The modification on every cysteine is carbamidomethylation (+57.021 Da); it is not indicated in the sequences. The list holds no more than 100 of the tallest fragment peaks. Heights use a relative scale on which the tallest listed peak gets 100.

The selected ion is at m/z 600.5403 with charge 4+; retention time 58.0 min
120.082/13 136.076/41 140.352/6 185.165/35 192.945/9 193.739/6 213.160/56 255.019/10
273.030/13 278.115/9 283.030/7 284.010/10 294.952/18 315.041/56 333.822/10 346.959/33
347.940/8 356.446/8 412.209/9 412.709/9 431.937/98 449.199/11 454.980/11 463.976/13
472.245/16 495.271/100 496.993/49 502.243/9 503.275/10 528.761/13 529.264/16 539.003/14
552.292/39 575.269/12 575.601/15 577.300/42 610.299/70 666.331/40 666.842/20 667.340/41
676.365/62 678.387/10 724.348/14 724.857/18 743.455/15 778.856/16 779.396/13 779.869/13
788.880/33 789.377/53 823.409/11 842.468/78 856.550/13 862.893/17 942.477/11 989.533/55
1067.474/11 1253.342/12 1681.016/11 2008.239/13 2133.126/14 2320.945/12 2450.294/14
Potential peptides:
* KVFSDVM(ox)EDLYNYINPHNGK (prob. 99%)
Molecular formula: C107H159N27O34S
Calculated monoisotopic mass: 2398.1263 Da
Mass error: +2.4 ppm
Intensity explained: 36%
Precursor neutral mass: 2398.132 Da
Residues whose order the peaks leave open: K1-D5, Y13-I14, P16-K20
Annotated peaks:
610.299: y10 2+
676.365: b6
789.377: y13 2+ M+1
577.300: b5
136.076: imm Y
666.331: y6
552.292: y5
788.880: y13 2+
666.842: y11 2+
529.264: y9 2+ M+1
575.601: y14 3+ M+1
724.348: y12 2+
528.761: y9 2+
120.082: imm F
779.869: y13-H2O 2+
575.269: y14 3+
823.409: b7
1067.474: b9
942.477: y8
412.709: b7 2+ M+1
412.209: b7 2+

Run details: The sample is from Homo sapiens. Digest: trypsin. Fragmented using HCD.